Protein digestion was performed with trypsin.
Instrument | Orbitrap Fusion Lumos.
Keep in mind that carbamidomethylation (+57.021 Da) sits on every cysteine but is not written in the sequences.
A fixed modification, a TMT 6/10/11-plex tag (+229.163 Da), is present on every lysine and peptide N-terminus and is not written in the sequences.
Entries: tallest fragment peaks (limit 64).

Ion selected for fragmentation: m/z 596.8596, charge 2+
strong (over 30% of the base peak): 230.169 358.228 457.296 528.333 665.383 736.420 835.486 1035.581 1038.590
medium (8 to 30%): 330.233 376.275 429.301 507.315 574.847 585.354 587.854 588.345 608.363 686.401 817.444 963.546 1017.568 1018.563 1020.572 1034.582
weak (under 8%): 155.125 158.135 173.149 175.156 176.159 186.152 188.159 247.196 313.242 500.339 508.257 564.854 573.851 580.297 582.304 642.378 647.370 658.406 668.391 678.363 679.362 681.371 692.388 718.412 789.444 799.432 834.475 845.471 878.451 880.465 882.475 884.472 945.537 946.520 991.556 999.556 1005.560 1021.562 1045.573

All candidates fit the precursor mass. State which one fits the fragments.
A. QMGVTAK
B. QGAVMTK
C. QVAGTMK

C: QVAGTMK.

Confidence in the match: 0.99
Assignments: 358.228 b(1); 736.420 y(5); 230.169 intact tag; 835.486 y(6); 457.296 b(2); 665.383 y(4); 528.333 b(3); 376.275 y(1); 330.233 a(1); 588.345 p-NH3^2; 686.401 b(5); 507.315 y(2); 585.354 b(4); 429.301 a(2); 587.854 p-H2O^2; 817.444 b(6); 608.363 y(3); 658.406 a(5); 500.339 a(3); 799.432 b(6)-H2O; 789.444 a(6); 668.391 b(5)-H2O; 718.412 y(5)-H2O; 647.370 y(4)-H2O